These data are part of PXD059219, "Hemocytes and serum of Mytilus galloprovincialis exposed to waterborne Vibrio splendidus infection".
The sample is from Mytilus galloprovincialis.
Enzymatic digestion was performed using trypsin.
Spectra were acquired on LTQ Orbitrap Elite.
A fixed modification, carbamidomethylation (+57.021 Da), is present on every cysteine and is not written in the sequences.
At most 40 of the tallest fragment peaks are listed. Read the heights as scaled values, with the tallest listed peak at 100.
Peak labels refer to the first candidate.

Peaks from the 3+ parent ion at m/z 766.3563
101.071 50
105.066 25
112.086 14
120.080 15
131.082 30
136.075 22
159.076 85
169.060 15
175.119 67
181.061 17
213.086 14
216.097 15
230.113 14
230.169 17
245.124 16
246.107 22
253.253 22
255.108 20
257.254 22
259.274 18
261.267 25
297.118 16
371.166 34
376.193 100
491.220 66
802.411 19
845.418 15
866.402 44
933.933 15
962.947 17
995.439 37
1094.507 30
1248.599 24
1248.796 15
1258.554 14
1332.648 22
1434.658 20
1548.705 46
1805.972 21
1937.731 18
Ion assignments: imm(Q) at 101.071; imm(R-NH3) at 112.086; imm(F) at 120.080; a2 at 131.082; b2 at 159.076; y1 at 175.119; int. SQ at 216.097; int. TQ at 230.113; b3 at 246.107; y3 at 376.193; y4 at 491.220; y7 at 866.402; y15++ at 933.933; y8 at 995.439; y9 at 1094.507; y11-NH3 at 1332.648
Proposed sequence: TGSQGQCTQVRVEFLDDSNR (good)
Mods: only the fixed ones
Matched intensity: 56%
Observed mass: 2296.047 Da